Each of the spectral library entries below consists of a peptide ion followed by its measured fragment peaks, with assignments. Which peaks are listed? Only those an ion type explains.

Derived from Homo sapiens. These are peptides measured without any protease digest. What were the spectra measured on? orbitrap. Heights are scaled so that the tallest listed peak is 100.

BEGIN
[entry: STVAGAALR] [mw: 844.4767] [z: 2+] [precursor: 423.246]
  60.045, 5 <a1>
  72.082, 54 <immonium V>
  74.061, 6 <immonium T>
  86.097, 10 <immonium L/I>
  112.087, 3 <immonium R-NH3>
  115.087, 2 <AA-CO internal>
  129.066, 3 <AG internal>
  143.082, 11 <AA internal>
  143.118, 9 <VA-CO internal>
  161.092, 15 <a2>
  171.077, 13 <b2-H2O>
  171.113, 7 <VA internal>
  173.129, 5 <TV-CO internal>
  175.119, 15 <y1>
  183.114, 3 <TV-H2O internal>
  189.087, 21 <b2>
  201.124, 4 <TV internal>
  270.145, 30 <b3-H2O>
  271.177, 3 <y2-NH3>
  288.156, 7 <b3>
  288.203, 2 <y2>
  341.182, 2 <b4-H2O>
  359.193, 1 <b4>
  359.241, 4 <y3>
  414.240, 2 <p-H2O(2+)>
  470.272, 2 <y5-NH3>
  487.300, 62 <y5>
  541.311, 2 <y6-NH3>
  558.335, 100 <y6>
  657.406, 44 <y7>
  845.488, 18 <p>
END
ID confidence: 99%

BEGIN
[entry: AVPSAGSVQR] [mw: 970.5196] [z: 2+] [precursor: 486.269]
  70.066, 51 <immonium P>
  72.082, 9 <immonium V>
  84.045, 2 <immonium Q-NH3>
  101.072, 2 <immonium Q>
  112.087, 1 <immonium R-NH3>
  143.118, 14 <a2>
  157.097, 8 <PS-CO internal>
  167.082, 2 <PS-H2O internal>
  169.097, 2 <SV-H2O internal>
  171.113, 7 <b2>
  175.120, 8 <y1>
  185.092, 11 <PS internal>
  187.108, 2 <SV internal>
  197.129, 1 <VP internal>
  238.119, 4 <PSA-H2O internal>
  256.129, 2 <PSA internal>
  313.151, 1 <PSAG internal>
  489.277, 2 <y4>
  546.302, 11 <y5>
  617.338, 23 <y6>
  686.358, 2 <y7-H2O>
  704.369, 39 <y7>
  783.409, 4 <y8-H2O>
  801.422, 100 <y8>
END
ID confidence: 99%

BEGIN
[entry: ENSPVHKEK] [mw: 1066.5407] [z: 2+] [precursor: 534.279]
  84.045, 9 <immonium E-H2O>
  84.082, 18 <immonium K-NH3>
  102.056, 13 <a1>
  110.072, 14 <immonium H>
  129.103, 33 <y1-H2O>
  130.086, 13 <y1-NH3>
  147.113, 19 <y1>
  216.098, 3 <a2>
  226.082, 33 <b2-H2O>
  244.093, 20 <b2>
  258.145, 10 <y2-H2O>
  266.159, 13 <HK internal>
  276.155, 10 <y2>
  313.114, 15 <b3-H2O>
  331.125, 8 <b3>
  360.213, 3 <y6-H2O(2+)>
  386.241, 3 <y3-H2O>
  395.204, 3 <HKE internal>
  403.731, 5 <y7-H2O(2+)>
  404.250, 20 <y3>
  421.218, 4 <SPVH internal>
  461.243, 8 <y8-NH3(2+)>
  462.282, 4 <PVHK internal>
  469.755, 5 <y8(2+)>
  523.300, 5 <y4-H2O>
  541.309, 26 <y4>
  640.382, 7 <y5>
  646.297, 3 <b6-H2O>
  664.306, 4 <b6>
  737.430, 100 <y6>
  774.396, 7 <b7-H2O>
  792.403, 4 <b7>
  824.462, 51 <y7>
  903.431, 13 <b8-H2O>
  904.420, 3 <b8-NH3>
  921.438, 4 <b8>
END
ID confidence: 99%

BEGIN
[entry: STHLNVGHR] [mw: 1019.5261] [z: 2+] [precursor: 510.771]
  110.072, 28 <immonium H>
  161.092, 4 <a2>
  175.120, 14 <y1>
  189.088, 3 <b2>
  223.156, 7 <HL-CO internal>
  239.115, 2 <TH internal>
  251.151, 8 <HL internal>
  308.136, 7 <b3-H2O>
  312.178, 1 <y2>
  326.147, 22 <b3>
  369.200, 11 <y3>
  411.236, 2 <a4>
  439.230, 4 <b4>
  468.267, 10 <y4>
  501.767, 4 <p-H2O(2+)>
  553.274, 4 <b5>
  565.288, 4 <y5-NH3>
  582.312, 47 <y5>
  652.347, 3 <b6>
  678.375, 2 <y6-NH3>
  695.396, 55 <y6>
  832.454, 100 <y7>
  933.508, 8 <y8>
  1020.535, 60 <p>
END
ID confidence: 99%